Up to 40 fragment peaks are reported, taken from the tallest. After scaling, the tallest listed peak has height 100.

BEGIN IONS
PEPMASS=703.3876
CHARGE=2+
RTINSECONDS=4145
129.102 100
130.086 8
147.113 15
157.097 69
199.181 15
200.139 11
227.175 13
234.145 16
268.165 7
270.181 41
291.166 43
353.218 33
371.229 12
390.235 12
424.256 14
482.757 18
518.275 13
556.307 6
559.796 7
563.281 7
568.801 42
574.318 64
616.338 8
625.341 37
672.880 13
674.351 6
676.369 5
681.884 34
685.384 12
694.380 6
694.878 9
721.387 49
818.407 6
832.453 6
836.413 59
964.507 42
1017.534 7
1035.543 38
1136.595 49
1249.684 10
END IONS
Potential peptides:
  (+43.01)-ILTAKDFPSVGSK, weak
  (+43.01)-LLTAKDFPSVGSK, weak
The sequence fits with Ile and with Leu.
Precursor neutral mass: 1404.761 Da
Peak identities (best match): 147.113 -> y1 | 234.145 -> y2 | 291.166 -> y3 | 390.235 -> y4 | 574.318 -> y6 | 721.387 -> y7 | 836.413 -> y8 | 964.507 -> y9 | 482.757 -> y9++ | 1035.543 -> y10 | 518.275 -> y10++ | 1136.595 -> y11 | 568.801 -> y11++ | 1249.684 -> y12 | 625.341 -> y12++ | 157.097 -> b1 | 270.181 -> b2 | 371.229 -> b3 | 685.384 -> b6 | 832.453 -> b7 | 130.086 -> y1-NH3 | 556.307 -> y6-H2O | 818.407 -> y8-H2O | 1017.534 -> y10-H2O | 559.796 -> y11-H2O++ | 616.338 -> y12-H2O++ | 353.218 -> b3-H2O | 424.256 -> b4-H2O | 129.102 -> a1 | 694.380 -> precursor-H2O++ | 694.878 -> precursor-NH3++ | 200.139 -> internal AK

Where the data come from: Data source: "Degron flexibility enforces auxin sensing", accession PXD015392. Origin (species): Arabidopsis thaliana. For digestion, trypsin was used. Analysis was carried out on Q Exactive Plus.